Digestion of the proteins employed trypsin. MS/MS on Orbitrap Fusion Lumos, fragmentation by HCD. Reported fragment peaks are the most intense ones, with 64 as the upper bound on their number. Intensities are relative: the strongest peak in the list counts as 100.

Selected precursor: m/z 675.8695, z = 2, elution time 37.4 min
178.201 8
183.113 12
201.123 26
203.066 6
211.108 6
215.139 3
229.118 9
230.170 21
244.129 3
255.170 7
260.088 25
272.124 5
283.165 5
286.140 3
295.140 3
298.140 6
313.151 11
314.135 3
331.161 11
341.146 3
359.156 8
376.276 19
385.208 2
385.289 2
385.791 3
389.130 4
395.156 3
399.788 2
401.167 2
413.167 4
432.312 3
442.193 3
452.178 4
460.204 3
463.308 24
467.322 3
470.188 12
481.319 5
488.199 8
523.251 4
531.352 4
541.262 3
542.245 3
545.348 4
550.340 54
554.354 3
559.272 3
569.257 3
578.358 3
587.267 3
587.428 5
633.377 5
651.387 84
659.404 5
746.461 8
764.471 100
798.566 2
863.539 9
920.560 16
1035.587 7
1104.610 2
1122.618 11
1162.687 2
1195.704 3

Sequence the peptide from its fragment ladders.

The precursor m/z of 675.8695 at charge 2+ translates to a neutral mass of 1349.724 Da.

Series: y; read from: C-terminus; start: water plus a proton (19.018):
y1 376.276: +357.258 = K(+229.16)
y2 463.308: +87.032 = S
y3 550.340: +87.032 = S
y4 651.387: +101.047 = T
y5 764.471: +113.084 = L/I
y6 863.539: +99.068 = V
y7 920.560: +57.021 = G
y8 1035.587: +115.027 = D
y9 1122.618: +87.031 = S
Remainder from the last y ion to MH+: 228.11 = a gap consistent with D + L/I, or E + V

b ladder from the N-terminus, baseline proton = 1.007:
b2 229.118: +228.111 = a gap consistent with D + L/I, or E + V, or M + P
b 488.199: +259.081 = a gap consistent with C(+57.02) + V, or M + Q
b 587.267: +99.068 = V

Result: (228.111 Da)SDGVLTSSK[TMT6plex], incomplete where a mass is shown. Any L could be I.

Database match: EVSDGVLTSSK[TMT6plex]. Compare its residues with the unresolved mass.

Gap 228.111 -> EV (228.111)
Whole peptide: calculated 1349.724 Da, measured 1349.724.

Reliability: near certain, 99%
Fragment ions:
201.123	a(2)+
203.066	int. SD
211.108	b(2)-H2O+
215.139	int. LT
229.118	b(2)+
230.170	tag ion
260.088	int. SDG
272.124	int. DGV
298.140	b(3)-H2O+
359.156	int. VSDG
376.276	y(1)+
385.208	int. DGVL
413.167	b(4)-H2O+
460.204	a(5)+
463.308	y(2)+
470.188	b(5)-H2O+
488.199	b(5)+
550.340	y(3)+
559.272	a(6)+
569.257	b(6)-H2O+
587.267	b(6)+
633.377	y(4)-H2O+
651.387	y(4)+
746.461	y(5)-H2O+
764.471	y(5)+
863.539	y(6)+
920.560	y(7)+
1035.587	y(8)+
1104.610	y(9)-H2O+
1122.618	y(9)+